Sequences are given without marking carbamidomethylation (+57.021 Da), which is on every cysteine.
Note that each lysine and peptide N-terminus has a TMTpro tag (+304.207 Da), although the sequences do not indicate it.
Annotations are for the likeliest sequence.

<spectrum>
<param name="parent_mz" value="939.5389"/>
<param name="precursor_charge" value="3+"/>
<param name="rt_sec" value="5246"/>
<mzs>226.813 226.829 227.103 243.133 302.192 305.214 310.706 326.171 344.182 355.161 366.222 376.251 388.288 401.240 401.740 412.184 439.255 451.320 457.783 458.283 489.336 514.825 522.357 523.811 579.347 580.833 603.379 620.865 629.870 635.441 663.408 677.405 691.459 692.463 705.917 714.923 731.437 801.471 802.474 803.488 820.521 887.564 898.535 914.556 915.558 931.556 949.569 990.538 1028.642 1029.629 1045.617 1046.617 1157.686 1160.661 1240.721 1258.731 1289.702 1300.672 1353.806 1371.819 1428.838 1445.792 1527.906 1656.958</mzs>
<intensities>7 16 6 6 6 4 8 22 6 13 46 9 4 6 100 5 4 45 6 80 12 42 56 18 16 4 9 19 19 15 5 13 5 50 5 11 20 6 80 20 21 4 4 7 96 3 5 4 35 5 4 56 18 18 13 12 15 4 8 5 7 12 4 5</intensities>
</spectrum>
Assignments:
227.103,int. PE
243.133,int. IE
305.214,whole tag
326.171,int. IET-H2O
344.182,int. IET
355.161,int. PEQ
376.251,b1
412.184,int. PEQG
451.320,y1
489.336,b2
522.357,y2
523.811,y7^2
580.833,y8^2
603.379,b3
635.441,y3
692.463,y4
731.437,b4
802.474,b5
803.488,y5-NH3
820.521,y5
887.564,a6
898.535,b6-NH3
915.558,b6
931.556,y6-H2O
949.569,y6
1028.642,b7
1046.617,y7
1157.686,b8
1160.661,y8
1240.721,b9-H2O
1258.731,b9
1289.702,y9
1353.806,b10-H2O
1371.819,b10
1428.838,b11
1445.792,y11
1527.906,b12
1656.958,b13
Sequences that fit:
  ALNQAIIETLGVENPEQGLAK, 99%
Modifications: only the fixed ones; Chemical formula: C112[13C]14H212N28[15N]4O39; Theoretical neutral mass: 2815.5941 Da; Mass error: +0.3 ppm; Intensity explained: 62%; Bond coverage: 20 of 20; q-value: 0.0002; Source protein: Uncharacterized protein (Bd3604, Q6MHE5); Order not fixed by the main ion series: none

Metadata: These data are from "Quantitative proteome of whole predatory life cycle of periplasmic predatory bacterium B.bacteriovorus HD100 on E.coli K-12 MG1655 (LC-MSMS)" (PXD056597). Organism(s): Bdellovibrio bacteriovorus HD100. Conditions of this sample: strain: HD100 and K-12 MG1655; material: cell pellet; genotype: wild type; medium: Ca/HEPES buffer. The proteins had been digested by trypsin. MS used: Orbitrap Fusion Lumos.